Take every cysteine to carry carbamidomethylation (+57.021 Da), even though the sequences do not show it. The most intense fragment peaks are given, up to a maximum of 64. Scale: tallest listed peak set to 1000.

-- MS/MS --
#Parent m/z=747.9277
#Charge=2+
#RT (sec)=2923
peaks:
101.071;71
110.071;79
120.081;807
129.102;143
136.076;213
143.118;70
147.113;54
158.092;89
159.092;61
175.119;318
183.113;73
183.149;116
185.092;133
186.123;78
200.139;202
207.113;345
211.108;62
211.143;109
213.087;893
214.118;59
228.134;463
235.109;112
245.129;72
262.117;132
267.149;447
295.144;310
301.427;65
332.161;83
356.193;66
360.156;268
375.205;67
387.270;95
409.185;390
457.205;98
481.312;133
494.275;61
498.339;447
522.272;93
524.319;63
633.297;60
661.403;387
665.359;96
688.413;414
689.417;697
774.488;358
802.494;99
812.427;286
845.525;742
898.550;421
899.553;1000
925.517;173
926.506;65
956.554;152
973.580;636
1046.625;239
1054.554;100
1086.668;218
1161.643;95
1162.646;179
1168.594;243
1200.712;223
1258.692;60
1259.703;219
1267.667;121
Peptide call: FFNLQALYPLLR - 99%
Chemical formula: C74H111N17O16
Precursor error: +0.9 ppm
Share of listed intensity explained: 45%
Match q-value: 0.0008
Precursor neutral mass: 1493.841 Da
Ion assignments: 101.071 = imm(Q), 120.081 = imm(F), 136.076 = imm(Y), 158.092 = y1-NH3, 175.119 = y1, 183.149 = int(PL-CO), 211.143 = int(PL), 262.117 = int(FN), 267.149 = a2, 295.144 = b2, 356.193 = int(NLQ), 375.205 = int(FNL), 409.185 = b3, 481.312 = y4-NH3, 494.275 = a4, 498.339 = y4, 522.272 = b4, 633.297 = b5-NH3, 661.403 = y5, 774.488 = y6, 845.525 = y7, 956.554 = y8-NH3, 973.580 = y8, 1086.668 = y9, 1200.712 = y10
Another precursor seems to contribute: INVNEIFYDLVR (2+), giving 228.134 = b2, 387.270 = y3, 665.359 = y5, 812.427 = y6, 925.517 = y7, 1054.554 = y8, 1168.594 = y9, 1267.667 = y10

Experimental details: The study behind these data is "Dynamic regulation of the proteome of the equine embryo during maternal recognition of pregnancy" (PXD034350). Organism(s): Equus caballus. The sample: material: embryo (conceptus). Enzymatic digestion was performed using trypsin. Peptides were fragmented with HCD and the spectra were recorded on Q Exactive HF.